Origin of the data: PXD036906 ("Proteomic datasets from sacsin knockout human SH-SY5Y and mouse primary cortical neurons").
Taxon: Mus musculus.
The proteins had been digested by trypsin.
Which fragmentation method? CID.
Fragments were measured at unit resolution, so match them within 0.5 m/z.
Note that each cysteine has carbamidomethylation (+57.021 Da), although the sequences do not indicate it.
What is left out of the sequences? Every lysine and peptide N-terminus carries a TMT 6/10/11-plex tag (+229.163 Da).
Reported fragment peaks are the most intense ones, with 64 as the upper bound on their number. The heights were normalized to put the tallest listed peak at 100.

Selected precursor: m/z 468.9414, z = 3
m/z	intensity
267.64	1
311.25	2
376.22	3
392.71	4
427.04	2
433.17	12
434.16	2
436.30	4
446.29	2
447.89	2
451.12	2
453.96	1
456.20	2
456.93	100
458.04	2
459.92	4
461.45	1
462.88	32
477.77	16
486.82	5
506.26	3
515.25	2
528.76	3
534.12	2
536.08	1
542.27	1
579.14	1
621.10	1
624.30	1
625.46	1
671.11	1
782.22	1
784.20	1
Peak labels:
precursor-H2O^3+	462.88
b7-H2O^2+	477.77
y2	433.17
b7^2+	486.82
b5^2+	392.71
b6^2+	436.30
b8-H2O^2+	506.26
y1	376.22
y2 isotope	434.16
y4^2+	311.25
Shortlist:
#1 SQPELSTGK [almost certain, 99%]
Modifications: only the fixed ones
Calculated monoisotopic mass: 1403.8026 Da
Precursor error: -0.2 ppm
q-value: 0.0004
Species: Mus musculus